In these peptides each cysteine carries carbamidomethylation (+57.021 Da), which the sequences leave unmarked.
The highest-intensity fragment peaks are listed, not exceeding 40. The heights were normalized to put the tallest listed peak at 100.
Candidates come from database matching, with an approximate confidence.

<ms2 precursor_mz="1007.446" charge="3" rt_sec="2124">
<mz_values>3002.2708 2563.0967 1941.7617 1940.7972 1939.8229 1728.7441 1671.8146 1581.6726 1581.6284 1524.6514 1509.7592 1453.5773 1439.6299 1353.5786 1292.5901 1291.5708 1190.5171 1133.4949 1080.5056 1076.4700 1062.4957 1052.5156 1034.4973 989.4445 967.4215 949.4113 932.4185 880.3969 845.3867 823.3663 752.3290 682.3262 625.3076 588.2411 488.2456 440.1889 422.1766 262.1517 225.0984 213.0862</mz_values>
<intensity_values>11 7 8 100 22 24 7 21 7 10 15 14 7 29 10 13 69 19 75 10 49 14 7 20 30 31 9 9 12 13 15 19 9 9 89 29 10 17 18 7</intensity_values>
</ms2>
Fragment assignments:
  262.15 y2 +SR
  488.25 y4 +PE
  625.31 y5 +H
  682.33 y6 +G
  845.39 y7 +Y
  932.42 y8 +S
  989.44 y9 +G
  1076.47 y10 +S
  1133.49 y11 +G
  1190.52 y12 +G
  1353.58 y13 +Y
  1524.65 y15 +GN
  1581.67 y16 +G
  1728.74 y17 +F
  1940.80 y19 +PD
  225.10 b2 +HS
  440.19 b4 +SQ
  752.33 b7 +PSQ
  823.37 b8 +A
  880.40 b9 +G
  967.42 b10 +S
  1080.51 b11 +I
  1292.59 b13 +PD
  1439.63 b14 +F
  2563.10 y26-18
  422.18 b4-18
  949.41 b10-18
  1062.50 b11-18
  1052.52 a11
  213.09 internal PD
  588.24 internal PDFGGN
Best candidate: HSSQPSQAGSIPDFGGNYGGSGSYGHPESR
Estimated probability: 99%
Next best: none in contention
Monoisotopic mass: 3019.3081 Da
Share of listed intensity explained: 88%
Bond coverage: 21 of 29
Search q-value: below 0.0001
Source protein: Protein kinase C-like (SMACR_04666, A0A8S8ZTD4)
Location: 682-711
Precursor neutral mass: 3019.316 Da
Order taken from the database: H1-S2, S3-Q4, P5-Q7, P12-D13, G16-N17, P27-E28, S29-R30

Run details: Species of origin: Sordaria macrospora. The sample: strain: R19027 (wild type); genotype: wild type; genome: PRJNA391581; material: mycelium; time: 7 days; medium: BMM liquid medium; method: trypsin digestion, pH 8. The protease here was trypsin.